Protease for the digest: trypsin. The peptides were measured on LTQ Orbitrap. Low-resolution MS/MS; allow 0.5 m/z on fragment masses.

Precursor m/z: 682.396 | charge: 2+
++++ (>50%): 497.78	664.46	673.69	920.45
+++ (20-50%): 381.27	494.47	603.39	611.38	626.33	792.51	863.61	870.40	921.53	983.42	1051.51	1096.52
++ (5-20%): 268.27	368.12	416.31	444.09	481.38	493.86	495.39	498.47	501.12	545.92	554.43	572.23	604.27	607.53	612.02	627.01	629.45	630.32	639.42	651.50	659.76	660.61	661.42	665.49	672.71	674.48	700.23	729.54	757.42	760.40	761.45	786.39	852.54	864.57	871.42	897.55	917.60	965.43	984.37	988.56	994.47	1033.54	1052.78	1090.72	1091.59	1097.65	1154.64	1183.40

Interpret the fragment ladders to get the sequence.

The precursor is at m/z 682.396, its charge is 2+, and its neutral mass is 1362.777 Da.

y series from the C-terminal end, starting value H2O + H+ (19.018):
y? 268.27: +249.25 = a gap that this step does not resolve
y? 381.27: +113.00 = L/I
y? 494.47: +113.20 = L/I
y? 607.53: +113.06 = L/I
y? 664.46: +56.93 = G
y? 792.51: +128.05 = K/Q
y? 863.61: +71.10 = A
y? 920.45: +56.84 = G
y? 1033.54: +113.09 = L/I
y? 1090.72: +57.18 = G
Between the last y ion and the whole peptide (MH+): 273.06 = a gap that fits C(+57.02) + L/I, or S + W (order open)

Stepping through the b ions from the N-terminus, beginning from a proton (1.007):
b? 444.09: +443.08 = a gap that this step does not resolve
b? 501.12: +57.03 = G
b? 572.23: +71.11 = A
b? 700.23: +128.00 = K/Q
b? 757.42: +57.19 = G
b? 870.40: +112.98 = L/I
b? 983.42: +113.02 = L/I
b? 1096.52: +113.10 = L/I
The last b ion falls 249.25 short of MH+ minus water, which corresponds to a gap that this step does not resolve

Partial sequence: [273.06 Da]GLGA(K/Q)GLLL[249.25 Da]. Any L could be I.

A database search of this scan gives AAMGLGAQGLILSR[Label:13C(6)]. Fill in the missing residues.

273.06 = AAM (calculated 273.115)
249.25 = SR[Label:13C(6)] (calculated 249.153)
Its calculated mass is 1362.775 Da, and the precursor gives 1362.777.

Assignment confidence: 0.99
Matched peaks: precursor-H2O 2+ at 673.69 | y9 at 920.45 | y6 at 664.46 | y4 at 494.47 | y3 at 381.27 | y7 at 792.51 | b11 at 983.42 | y12 2+ at 611.38 | b10 at 870.40 | y9 isotope at 921.53 | b12 at 1096.52 | y8 at 863.61 | y6 isotope at 665.49 | y2 at 268.27 | b11 isotope at 984.37 | y5 at 607.53 | b5 at 444.09 | y8 isotope at 864.57 | b10-H2O at 852.54 | b8 at 700.23 | b7 at 572.23 | b12 isotope at 1097.65 | y11 2+ at 545.92 | y10 at 1033.54 | y11 at 1090.72 | b10 isotope at 871.42 | b6 at 501.12 | b11-H2O at 965.43 | b7-H2O at 554.43 | a5 at 416.31 | y4 isotope at 495.39 | b9 at 757.42 | y11 isotope at 1091.59